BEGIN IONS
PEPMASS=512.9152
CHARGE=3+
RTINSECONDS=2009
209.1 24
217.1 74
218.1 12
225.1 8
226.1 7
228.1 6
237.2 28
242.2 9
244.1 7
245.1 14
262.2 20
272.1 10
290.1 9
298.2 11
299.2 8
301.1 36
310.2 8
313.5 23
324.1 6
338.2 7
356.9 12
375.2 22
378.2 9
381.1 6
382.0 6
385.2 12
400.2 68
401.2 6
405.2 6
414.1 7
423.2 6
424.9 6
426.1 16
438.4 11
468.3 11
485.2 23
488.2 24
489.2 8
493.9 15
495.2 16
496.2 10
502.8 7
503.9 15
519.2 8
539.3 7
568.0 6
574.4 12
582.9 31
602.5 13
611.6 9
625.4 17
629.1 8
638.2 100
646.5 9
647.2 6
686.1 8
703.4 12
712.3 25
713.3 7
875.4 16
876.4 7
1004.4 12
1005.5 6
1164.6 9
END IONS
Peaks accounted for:
  262.2 y2 +SR
  375.2 y3 +I
  488.2 y4 +L
  625.4 y5 +H
  712.3 y6 +S
  356.9 y6++
  875.4 y7 +Y
  438.4 y7++
  1004.4 y8 +E
  502.8 y8++
  1164.6 y9 +C[Carbamidomethyl]
  582.9 y9++
  647.2 y10++ +Q
  703.4 y11++ +L
  245.1 b2 +ML
  638.2 b10++
  244.1 y2-H2O
  217.1 a2
  489.2 y4 iso1
  713.3 y6 iso1
  876.4 y7 iso1
  1005.5 y8 iso1
Peptide matches:
#1 MLQC[Carbamidomethyl]EYSHLISR [confident]
Explained intensity: 46%
Backbone bonds with an ion: 10 of 11
Organism: Bacillus subtilis
Residues the ladder does not order: S11-R12

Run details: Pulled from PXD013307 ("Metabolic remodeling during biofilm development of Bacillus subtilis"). Source species: Bacillus subtilis subsp. subtilis NCIB 3610 = ATCC 6051 = DSM 10. Conditions of this sample: strain: NCIB 3610; material: pellicle biofilm cells; time: 32 h. For digestion, trypsin was used. The data were collected using HCD fragmentation. Expect fragment mass errors of up to 0.5 m/z.